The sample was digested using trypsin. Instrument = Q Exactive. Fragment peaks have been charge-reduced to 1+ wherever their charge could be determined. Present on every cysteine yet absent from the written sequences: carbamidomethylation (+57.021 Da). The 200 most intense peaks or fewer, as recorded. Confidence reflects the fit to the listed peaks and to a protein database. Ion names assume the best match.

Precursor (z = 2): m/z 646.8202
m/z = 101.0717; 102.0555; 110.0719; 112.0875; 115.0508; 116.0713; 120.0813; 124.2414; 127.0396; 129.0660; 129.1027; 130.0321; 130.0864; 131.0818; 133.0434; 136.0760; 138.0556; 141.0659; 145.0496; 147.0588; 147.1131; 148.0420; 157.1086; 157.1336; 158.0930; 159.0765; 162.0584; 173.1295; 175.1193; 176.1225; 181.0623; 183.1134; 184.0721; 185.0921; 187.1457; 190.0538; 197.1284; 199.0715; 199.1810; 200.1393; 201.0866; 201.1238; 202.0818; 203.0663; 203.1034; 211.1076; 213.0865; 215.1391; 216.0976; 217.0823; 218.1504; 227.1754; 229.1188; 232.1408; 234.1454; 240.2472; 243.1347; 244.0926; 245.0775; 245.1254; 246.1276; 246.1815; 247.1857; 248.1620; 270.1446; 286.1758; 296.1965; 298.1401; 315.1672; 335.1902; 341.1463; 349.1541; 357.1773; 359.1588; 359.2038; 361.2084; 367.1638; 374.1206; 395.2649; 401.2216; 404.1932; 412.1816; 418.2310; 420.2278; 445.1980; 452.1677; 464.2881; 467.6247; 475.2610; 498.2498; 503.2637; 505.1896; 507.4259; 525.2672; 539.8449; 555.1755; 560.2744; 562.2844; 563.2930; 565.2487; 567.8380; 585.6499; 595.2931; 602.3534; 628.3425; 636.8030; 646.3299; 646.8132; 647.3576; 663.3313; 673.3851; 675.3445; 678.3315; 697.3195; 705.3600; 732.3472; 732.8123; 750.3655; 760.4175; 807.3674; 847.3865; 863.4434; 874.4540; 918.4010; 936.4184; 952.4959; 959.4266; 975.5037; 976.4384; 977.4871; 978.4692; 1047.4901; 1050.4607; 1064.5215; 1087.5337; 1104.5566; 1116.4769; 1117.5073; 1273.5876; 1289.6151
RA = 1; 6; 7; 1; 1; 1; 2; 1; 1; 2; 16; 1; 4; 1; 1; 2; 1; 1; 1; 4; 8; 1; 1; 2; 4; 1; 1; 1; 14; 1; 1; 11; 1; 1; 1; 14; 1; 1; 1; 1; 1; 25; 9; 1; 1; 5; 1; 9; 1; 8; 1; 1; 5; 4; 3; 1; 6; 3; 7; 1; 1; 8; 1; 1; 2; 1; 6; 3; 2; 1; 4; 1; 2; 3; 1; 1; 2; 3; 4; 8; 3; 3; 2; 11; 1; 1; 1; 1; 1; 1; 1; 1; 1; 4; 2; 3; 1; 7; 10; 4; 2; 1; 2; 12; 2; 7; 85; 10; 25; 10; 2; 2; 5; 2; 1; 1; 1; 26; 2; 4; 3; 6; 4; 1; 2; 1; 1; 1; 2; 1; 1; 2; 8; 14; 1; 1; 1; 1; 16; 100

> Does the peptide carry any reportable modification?
No reportable modification.

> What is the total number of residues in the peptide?
Its length is 13 residues.

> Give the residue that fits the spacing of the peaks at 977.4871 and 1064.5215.
The spacing of 87.0344 matches serine (S), whose residue mass is 87.0320.

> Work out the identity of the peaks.
147.11: y1 +K, 246.18: y2 +V, 361.21: y3 +D, 418.23: y4 +G, 562.28: y6 +GS, 663.33: y7 +T, 750.37: y8 +S, 863.44: y9 +L, 977.49: y10 +N, 1064.52: y11 +S, 229.12: b2 +EV, 129.10: y1-H2O, 130.09: y1-NH3, 732.35: y8-H2O, 1047.49: y11-NH3, 211.11: b2-H2O, 298.14: b3-H2O, 412.18: b4-H2O, 525.27: b5-H2O, 102.06: a1, 201.12: a2, 184.07: internal GSG-H2O, 202.08: internal GSG, 315.17: internal SNL, 359.16: internal SGDV, 247.19: y2 13C

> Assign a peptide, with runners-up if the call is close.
{"EVSNLSTGSGDVK": "99%"}